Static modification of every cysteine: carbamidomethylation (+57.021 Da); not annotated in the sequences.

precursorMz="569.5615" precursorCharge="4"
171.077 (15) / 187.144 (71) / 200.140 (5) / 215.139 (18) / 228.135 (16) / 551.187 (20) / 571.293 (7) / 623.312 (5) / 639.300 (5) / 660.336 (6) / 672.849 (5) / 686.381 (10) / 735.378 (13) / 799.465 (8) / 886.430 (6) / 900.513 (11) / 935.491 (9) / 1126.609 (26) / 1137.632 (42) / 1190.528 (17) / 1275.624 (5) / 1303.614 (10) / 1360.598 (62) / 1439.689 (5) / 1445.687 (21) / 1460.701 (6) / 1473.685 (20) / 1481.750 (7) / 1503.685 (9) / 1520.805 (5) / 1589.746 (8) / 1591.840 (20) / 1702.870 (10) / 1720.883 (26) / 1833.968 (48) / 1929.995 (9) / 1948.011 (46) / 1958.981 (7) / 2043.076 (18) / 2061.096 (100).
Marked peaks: y5 = 686.38; y6 = 799.47; y7 = 900.51; y9 = 1126.61; y12 = 1520.81; y13 = 1591.84; y14 = 1720.88; y15 = 1833.97; y16 = 1948.01; y17 = 2061.10; b2 = 215.14; y14-H2O = 1702.87; y16-H2O = 1930.00; y17-H2O = 2043.08; a2 = 187.14; internal LN-CO = 200.14; internal LN = 228.14
Top hit: TILNLEAK(+8)EEPETIEEHK(+8)K(+8)
How sure: firm
Other candidates: none close
Mods: a heavy SILAC label on K8, a heavy SILAC label on K18 and a heavy SILAC label on K19 | Chemical formula: C80[13C]18H163N19[15N]6O35 | Intensity explained: 59% | Bonds covered: 10 of 18 | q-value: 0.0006 | Source protein: Inositol 1,4,5-triphosphate receptor associated 2 (IRAG2, Q12912) | Observed mass: 2274.217 Da | Order taken from the database: T1-I2, K8-E10, P11-E12, E15-K19

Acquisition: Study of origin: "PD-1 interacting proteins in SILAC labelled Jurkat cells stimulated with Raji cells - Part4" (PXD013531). The sample analysed here came from Homo sapiens. Recorded for this sample: strain: Jurkat T cells with heavy-labelled Raji B cells; material: PD-1-OST affinity-purified complexes from cell lysate; extract: Strep-Tactin affinity purification. Digestion protease: trypsin. Instrument = Orbitrap Fusion Lumos. The software merged each recognised isotope cluster into one peak at charge 1.